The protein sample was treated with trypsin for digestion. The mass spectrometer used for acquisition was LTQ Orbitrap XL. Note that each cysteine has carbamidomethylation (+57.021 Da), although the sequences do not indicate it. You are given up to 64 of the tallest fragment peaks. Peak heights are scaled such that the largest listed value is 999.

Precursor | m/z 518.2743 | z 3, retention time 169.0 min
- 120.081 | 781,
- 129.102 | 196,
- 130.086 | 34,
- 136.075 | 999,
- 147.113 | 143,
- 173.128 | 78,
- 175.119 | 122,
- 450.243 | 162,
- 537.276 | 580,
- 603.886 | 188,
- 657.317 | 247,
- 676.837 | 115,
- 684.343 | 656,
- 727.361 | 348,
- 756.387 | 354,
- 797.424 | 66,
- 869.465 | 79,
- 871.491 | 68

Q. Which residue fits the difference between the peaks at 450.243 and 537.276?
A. The difference is 87.033, which corresponds to serine (S), residue mass 87.032.

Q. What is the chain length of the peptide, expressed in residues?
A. The peptide is 13 residues long.

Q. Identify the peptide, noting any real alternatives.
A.
1. KLNADDVLFSFQR (99%)

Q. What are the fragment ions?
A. y1 175.119, y3 450.243, y4 537.276, y5 684.343, y6 797.424, b6 657.317, b7 756.387, b8 869.465, F immonium 120.081

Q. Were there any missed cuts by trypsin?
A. 1, on the C-terminal side of K1.